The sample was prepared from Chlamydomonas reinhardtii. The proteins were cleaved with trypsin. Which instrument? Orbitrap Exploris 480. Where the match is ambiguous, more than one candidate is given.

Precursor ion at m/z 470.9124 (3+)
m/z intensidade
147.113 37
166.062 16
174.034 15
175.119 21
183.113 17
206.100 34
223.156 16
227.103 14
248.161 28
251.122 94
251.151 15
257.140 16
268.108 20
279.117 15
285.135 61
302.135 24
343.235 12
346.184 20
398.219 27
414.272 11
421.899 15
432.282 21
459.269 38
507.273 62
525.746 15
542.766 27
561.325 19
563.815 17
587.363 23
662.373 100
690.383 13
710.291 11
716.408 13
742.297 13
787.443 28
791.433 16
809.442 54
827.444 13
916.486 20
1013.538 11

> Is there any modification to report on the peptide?
Yes, list carbamidomethylation on C5.

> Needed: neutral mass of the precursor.
1409.715 Da; that is (m/z − 1.00728) times 3.

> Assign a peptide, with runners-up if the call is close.
QVVPC(+57.02)HFEAPVK
Estimated probability: 0.99

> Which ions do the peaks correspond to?
147.113: y1
343.235: y3
414.272: y4
525.746: b9-H2O++
542.766: y9++
690.383: y6
827.444: y7
Probable second peptide in the scan: FHLPEAEKLNGR, 3+, precursor 470.92. Ions: y1 175.119, b2 285.135, y3 346.184, b3 398.219, y4 459.269, y5 587.363, y6 716.408, y7 787.443, y8 916.486, y9 1013.538